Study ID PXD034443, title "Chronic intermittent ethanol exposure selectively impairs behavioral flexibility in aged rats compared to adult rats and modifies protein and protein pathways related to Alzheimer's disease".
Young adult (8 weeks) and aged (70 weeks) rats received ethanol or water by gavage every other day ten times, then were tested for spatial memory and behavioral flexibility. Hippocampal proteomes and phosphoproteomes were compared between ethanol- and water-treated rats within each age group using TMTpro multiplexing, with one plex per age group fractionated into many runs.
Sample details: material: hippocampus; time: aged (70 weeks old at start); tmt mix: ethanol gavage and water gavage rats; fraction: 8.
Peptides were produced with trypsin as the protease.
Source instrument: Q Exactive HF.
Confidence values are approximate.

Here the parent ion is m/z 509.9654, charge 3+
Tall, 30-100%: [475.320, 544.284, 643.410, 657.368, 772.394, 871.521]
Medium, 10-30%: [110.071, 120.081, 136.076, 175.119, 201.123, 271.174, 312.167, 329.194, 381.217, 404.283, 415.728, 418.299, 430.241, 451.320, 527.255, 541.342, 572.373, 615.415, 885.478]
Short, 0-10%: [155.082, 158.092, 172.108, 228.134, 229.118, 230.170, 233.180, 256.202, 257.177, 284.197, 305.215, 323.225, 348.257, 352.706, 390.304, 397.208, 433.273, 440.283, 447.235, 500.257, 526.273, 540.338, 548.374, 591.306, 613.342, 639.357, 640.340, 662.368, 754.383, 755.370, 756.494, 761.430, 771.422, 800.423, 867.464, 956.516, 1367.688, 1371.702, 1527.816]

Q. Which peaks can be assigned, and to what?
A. 155.082: int. GP, 158.092: y(1)-NH3+, 175.119: y(1)+, 201.123: int. LD-CO, 228.134: int. LN, 229.118: int. LD, 305.215: whole tag, 312.167: y(3)-NH3+, 329.194: y(3)+, 390.304: a(1)+, 397.208: int. PALD, 418.299: b(1)+, 430.241: y(4)+, 475.320: b(2)+, 526.273: y(5)-H2O+, 527.255: y(5)-NH3+, 544.284: y(5)+, 572.373: b(3)+, 615.415: a(4)+, 639.357: y(6)-H2O+, 640.340: y(6)-NH3+, 643.410: b(4)+, 657.368: y(6)+, 754.383: y(7)-H2O+, 755.370: y(7)-NH3+, 756.494: b(5)+, 772.394: y(7)+, 867.464: y(8)-H2O+, 871.521: b(6)+, 885.478: y(8)+, 956.516: y(9)+

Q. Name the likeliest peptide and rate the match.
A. [TMTpro]-LGPALDLNTPGR
Certainty: 0.99

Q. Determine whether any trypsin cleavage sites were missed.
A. No missed sites.

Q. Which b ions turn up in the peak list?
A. b1, b2, b3, b4, b5 and b6.

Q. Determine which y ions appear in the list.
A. y1, y3, y4, y5, y6, y7, y8 and y9.